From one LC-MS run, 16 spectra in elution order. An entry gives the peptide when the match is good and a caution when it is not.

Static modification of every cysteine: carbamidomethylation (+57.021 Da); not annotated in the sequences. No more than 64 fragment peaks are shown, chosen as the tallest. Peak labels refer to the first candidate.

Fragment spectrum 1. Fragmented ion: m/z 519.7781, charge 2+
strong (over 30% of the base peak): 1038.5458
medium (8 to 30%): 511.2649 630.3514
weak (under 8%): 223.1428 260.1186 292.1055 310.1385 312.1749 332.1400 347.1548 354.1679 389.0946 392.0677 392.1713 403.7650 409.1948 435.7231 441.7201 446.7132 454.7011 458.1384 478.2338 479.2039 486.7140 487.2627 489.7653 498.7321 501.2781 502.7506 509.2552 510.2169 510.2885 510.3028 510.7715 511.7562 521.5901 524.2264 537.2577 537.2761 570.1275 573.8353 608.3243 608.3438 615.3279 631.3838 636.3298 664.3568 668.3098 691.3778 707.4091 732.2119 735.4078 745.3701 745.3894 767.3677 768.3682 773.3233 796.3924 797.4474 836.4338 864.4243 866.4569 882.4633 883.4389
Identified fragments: b3-NH3 = 392.1713 | b3 = 409.1948 | y8^2 = 441.7201 | a5 = 509.2552 | precursor-H2O^2 = 510.7715 | precursor-NH3^2 = 511.2649 | b5 = 537.2577 | a6 = 608.3243 | y6 = 630.3514 | b6 = 636.3298 | y7 = 745.3894 | a8 = 836.4338 | b8 = 864.4243 | precursor = 1038.5458
Candidates, best first:
1) RHDGAVVER, good
Molecular formula: C42H71N17O14 | Organism: Caulobacter vibrioides

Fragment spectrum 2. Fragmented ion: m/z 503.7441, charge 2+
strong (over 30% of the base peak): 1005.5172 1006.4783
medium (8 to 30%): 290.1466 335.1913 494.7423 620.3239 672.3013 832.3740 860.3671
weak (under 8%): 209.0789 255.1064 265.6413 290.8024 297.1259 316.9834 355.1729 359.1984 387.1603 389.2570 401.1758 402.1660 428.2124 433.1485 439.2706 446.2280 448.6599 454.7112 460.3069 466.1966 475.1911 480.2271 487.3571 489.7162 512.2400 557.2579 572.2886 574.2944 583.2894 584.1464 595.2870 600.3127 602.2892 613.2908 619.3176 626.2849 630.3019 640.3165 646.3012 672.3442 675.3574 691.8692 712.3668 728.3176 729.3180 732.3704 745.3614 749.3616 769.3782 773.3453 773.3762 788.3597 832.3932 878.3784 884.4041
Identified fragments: none
Candidates, best first: no confident match

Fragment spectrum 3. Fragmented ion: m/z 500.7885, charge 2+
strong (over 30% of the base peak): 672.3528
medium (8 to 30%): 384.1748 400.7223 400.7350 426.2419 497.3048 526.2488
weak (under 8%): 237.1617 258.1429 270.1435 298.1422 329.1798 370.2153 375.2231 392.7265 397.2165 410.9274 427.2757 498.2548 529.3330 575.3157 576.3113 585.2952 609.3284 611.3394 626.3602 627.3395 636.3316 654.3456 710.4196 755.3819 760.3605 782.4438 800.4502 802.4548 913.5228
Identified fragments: none
Candidates, best first: unassigned

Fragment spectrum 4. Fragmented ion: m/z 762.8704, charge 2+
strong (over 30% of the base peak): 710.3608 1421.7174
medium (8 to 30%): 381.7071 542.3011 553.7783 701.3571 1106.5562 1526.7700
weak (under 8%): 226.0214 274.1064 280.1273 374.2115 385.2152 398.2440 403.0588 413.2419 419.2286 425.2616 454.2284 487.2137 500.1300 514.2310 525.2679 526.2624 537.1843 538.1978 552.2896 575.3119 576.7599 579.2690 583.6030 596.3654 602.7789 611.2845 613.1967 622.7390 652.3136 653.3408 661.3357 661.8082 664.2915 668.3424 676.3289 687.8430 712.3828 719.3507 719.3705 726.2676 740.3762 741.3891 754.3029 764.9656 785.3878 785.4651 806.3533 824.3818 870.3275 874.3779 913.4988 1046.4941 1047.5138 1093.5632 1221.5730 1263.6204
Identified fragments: none
Candidates, best first: none found

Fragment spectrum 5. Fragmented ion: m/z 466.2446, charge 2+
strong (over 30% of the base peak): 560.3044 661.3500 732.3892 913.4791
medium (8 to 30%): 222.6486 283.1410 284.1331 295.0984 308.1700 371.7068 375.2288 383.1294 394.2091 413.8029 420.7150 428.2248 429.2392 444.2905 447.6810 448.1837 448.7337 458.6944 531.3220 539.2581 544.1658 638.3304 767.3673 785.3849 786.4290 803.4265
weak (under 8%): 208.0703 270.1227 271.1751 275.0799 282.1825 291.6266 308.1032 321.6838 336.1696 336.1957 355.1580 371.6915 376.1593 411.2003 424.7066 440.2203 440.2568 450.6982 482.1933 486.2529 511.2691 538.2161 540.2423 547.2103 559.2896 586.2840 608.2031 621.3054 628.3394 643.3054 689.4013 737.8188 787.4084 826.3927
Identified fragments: none
Candidates, best first: unknown

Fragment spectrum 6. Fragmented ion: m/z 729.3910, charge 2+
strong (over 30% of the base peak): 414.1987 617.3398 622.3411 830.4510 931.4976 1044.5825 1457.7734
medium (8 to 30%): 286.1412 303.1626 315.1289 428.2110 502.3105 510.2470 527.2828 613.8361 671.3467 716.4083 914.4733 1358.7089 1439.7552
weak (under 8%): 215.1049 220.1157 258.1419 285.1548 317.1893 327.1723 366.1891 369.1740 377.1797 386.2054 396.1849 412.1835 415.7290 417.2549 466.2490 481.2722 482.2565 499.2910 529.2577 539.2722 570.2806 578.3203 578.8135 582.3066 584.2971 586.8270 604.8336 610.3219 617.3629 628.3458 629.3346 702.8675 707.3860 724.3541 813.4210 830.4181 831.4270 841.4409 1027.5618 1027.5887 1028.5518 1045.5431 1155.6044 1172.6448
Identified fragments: none
Candidates, best first: unidentified

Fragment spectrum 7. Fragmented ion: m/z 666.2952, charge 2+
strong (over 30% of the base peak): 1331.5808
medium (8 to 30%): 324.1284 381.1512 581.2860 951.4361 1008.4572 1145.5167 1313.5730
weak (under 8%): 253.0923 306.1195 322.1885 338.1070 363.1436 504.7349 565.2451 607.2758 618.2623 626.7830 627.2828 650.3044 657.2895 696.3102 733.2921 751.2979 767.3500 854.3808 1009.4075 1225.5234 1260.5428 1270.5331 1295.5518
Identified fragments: none
Candidates, best first: unidentified

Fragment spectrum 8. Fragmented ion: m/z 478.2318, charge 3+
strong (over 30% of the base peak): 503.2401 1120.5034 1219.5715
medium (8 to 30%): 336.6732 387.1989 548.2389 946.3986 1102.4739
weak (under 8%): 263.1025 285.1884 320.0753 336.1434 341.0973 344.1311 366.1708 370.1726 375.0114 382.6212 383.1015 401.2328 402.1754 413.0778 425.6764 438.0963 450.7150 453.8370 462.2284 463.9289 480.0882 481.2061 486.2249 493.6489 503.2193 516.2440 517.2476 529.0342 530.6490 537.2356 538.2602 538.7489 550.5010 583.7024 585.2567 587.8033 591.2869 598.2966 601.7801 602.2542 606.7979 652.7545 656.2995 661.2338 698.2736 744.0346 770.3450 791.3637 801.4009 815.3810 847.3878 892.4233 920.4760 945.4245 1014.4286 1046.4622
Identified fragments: none
Candidates, best first: no confident match

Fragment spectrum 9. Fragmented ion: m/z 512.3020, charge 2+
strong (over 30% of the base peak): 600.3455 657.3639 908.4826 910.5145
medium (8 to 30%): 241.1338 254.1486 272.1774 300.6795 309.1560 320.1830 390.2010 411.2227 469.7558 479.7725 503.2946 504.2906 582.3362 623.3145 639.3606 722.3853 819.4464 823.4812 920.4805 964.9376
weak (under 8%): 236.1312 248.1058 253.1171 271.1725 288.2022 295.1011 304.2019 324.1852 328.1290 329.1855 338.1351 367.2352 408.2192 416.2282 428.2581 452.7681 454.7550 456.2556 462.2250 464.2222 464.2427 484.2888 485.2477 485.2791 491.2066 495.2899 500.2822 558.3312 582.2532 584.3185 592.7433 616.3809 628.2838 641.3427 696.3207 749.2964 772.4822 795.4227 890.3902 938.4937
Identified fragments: none
Candidates, best first: no reliable match

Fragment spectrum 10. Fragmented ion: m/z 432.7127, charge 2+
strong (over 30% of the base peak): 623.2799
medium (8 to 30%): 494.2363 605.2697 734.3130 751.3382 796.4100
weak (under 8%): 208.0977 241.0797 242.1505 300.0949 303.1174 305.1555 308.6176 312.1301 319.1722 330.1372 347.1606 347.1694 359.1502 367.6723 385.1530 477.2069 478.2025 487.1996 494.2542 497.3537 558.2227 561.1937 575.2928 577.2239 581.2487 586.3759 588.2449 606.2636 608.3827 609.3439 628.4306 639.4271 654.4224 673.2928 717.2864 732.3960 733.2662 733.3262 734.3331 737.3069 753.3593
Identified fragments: none
Candidates, best first: no confident match

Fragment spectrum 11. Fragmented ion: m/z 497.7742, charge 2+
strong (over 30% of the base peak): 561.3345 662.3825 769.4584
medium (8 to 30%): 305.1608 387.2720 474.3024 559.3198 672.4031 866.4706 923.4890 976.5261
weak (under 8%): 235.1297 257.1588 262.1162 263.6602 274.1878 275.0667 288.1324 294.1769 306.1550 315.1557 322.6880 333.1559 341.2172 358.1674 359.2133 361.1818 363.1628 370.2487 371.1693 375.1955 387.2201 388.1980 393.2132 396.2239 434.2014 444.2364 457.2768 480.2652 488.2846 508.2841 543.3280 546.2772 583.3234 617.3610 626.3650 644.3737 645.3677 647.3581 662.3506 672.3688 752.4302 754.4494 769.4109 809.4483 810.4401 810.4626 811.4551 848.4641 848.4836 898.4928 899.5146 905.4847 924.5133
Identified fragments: none
Candidates, best first: unidentified

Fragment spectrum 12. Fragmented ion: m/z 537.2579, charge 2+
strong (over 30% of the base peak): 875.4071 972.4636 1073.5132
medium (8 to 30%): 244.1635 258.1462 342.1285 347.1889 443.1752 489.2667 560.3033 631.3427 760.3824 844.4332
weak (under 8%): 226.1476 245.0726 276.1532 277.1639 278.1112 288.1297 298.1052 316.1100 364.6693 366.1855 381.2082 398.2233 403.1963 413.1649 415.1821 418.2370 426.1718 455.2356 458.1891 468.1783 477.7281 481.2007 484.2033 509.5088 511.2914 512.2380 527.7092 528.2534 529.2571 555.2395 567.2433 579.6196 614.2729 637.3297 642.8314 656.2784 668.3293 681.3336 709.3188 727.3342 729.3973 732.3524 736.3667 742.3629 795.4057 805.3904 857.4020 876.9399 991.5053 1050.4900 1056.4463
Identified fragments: none
Candidates, best first: no confident match

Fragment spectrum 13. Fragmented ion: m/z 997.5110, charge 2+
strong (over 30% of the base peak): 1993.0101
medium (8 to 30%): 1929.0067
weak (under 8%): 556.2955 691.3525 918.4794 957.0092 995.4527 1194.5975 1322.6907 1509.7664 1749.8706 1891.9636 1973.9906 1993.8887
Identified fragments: none
Candidates, best first: no peptide assigned
A peptide near this m/z would explain some peaks: EIELADKFENLGAQM(ox)IR (2+), giving b5 = 556.2955 | y6 = 691.3525 | y8 = 918.4794 | y10 = 1194.5975 | y11 = 1322.6907

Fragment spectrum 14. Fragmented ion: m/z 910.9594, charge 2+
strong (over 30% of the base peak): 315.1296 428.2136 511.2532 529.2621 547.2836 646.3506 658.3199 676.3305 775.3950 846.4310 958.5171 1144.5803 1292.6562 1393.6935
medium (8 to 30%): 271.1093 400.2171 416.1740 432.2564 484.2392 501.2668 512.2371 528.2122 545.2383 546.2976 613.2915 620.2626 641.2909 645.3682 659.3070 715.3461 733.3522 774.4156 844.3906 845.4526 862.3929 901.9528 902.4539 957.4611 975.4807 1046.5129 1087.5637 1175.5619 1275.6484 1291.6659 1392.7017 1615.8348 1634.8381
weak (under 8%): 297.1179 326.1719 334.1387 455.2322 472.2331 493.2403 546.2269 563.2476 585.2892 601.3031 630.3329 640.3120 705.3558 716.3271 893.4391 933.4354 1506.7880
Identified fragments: b3-H2O = 297.1179 | b3 = 315.1296 | int. FGE = 334.1387 | a4 = 400.2171 | b4 = 428.2136 | y4 = 432.2564 | a5 = 501.2668 | b5-H2O = 511.2532 | b5-NH3 = 512.2371 | b5 = 529.2621 | y5 = 546.2976 | y6 = 645.3682 | b6-H2O = 658.3199 | b6-NH3 = 659.3070 | b6 = 676.3305 | a7 = 705.3558 | b7-H2O = 715.3461 | b7-NH3 = 716.3271 | b7 = 733.3522 | y7 = 774.4156 | b8-H2O = 844.3906 | y8 = 845.4526 | b8 = 862.3929 | precursor-NH3^2 = 901.9528 | precursor-NH3^2 iso1 = 902.4539 | b9-H2O = 957.4611 | b9 = 975.4807 | b10 = 1046.5129 | y10 = 1087.5637 | y11 = 1144.5803 | b11 = 1175.5619 | y12 = 1291.6659 | y13 = 1392.7017 | y13 iso1 = 1393.6935 | y15-H2O = 1615.8348
Candidates, best first:
1) GEQITFGELAEVNGTVR with an M+1 precursor, good
Molecular formula: C78H126N22O28

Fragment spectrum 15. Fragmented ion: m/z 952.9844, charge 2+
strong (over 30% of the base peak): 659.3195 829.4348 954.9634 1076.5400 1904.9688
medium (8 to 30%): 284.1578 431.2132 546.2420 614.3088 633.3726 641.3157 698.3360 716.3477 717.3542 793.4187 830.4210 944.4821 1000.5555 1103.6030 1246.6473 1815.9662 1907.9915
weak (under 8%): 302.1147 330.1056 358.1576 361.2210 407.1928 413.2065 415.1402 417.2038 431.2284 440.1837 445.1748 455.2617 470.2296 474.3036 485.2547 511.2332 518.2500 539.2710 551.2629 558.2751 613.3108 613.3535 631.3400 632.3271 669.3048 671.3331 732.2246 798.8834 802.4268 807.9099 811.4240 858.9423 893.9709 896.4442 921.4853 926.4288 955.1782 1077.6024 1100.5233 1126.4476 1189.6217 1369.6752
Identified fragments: none
Candidates, best first: no reliable match

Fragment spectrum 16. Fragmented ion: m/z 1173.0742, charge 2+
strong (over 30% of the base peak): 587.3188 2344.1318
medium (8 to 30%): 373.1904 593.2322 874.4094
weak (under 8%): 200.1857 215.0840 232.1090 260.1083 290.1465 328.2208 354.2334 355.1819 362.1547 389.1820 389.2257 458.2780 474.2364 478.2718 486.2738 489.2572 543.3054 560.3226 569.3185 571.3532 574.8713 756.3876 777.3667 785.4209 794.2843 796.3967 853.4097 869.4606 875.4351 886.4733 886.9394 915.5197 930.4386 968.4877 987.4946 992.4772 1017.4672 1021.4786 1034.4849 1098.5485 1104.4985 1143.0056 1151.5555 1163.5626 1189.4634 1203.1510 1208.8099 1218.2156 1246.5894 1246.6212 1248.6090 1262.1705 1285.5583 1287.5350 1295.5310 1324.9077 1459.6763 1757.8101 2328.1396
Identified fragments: none
Candidates, best first: unknown
A peptide near this m/z would explain some peaks: CVLITPTTPDPQFPAIGMDDR (2+), giving b2 = 260.1083 | y2 = 290.1465 | b3 = 373.1904 | b4 = 486.2738 | b5 = 587.3188 | y5 = 593.2322 | b7 = 785.4209 | y8 = 874.4094 | b8 = 886.4733 | y9 = 1021.4786 | b10 = 1098.5485 | y11 = 1246.5894 | y16 = 1757.8101

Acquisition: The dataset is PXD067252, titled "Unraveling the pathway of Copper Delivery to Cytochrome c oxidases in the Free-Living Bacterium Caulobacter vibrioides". Sample organism: Caulobacter vibrioides NA1000. Recorded for this sample: strain: NA1000; material: whole cells. enzyme=trypsin. The peptides were measured on timsTOF Pro.